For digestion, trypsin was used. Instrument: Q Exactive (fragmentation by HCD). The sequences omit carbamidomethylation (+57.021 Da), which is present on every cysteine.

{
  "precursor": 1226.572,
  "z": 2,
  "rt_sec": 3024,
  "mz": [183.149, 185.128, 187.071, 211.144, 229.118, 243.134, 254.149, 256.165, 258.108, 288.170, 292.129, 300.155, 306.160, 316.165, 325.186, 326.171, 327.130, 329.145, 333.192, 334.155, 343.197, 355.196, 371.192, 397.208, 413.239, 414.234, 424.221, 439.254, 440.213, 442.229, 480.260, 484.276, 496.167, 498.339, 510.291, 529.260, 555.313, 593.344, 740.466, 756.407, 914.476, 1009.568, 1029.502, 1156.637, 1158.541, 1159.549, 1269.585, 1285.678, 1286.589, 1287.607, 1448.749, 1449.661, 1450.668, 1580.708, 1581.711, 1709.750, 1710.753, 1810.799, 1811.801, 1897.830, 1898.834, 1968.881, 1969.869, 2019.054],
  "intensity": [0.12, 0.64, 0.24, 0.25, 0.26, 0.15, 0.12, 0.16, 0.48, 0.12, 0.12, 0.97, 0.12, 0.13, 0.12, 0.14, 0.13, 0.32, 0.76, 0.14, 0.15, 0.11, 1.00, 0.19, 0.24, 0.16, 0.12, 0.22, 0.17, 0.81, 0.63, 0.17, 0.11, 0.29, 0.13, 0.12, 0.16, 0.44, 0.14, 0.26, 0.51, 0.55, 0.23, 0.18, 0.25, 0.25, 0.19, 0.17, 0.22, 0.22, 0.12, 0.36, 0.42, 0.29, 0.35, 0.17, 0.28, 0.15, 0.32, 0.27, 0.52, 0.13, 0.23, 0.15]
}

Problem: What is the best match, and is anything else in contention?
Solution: LAIDAASTEMYQEDGTYLFWK [0.98]

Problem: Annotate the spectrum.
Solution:
mz,ion
185.128,b2
258.108,internal DAA
300.155,internal AID
316.165,y2-NH3
333.192,y2
371.192,internal AIDA
413.239,b4
424.221,internal YLF
480.260,y3
484.276,b5
555.313,b6
593.344,y4
756.407,y5
914.476,y7
1029.502,y8
1158.541,y9
1159.549,y9 isotope
1269.585,y10-NH3
1449.661,y11
1450.668,y11 isotope
1580.708,y12
1581.711,y12 isotope
1709.750,y13
1710.753,y13 isotope
1810.799,y14
1811.801,y14 isotope
1897.830,y15
1898.834,y15 isotope
1968.881,y16
1969.869,y16 isotope

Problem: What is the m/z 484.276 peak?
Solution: m/z 484.276 represents b5, namely the first 5 residues (LAIDA), charge 1+.

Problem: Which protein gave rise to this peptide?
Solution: Enolase (eno, A3DBQ5, Acetivibrio thermocellus), residues 242 to 262.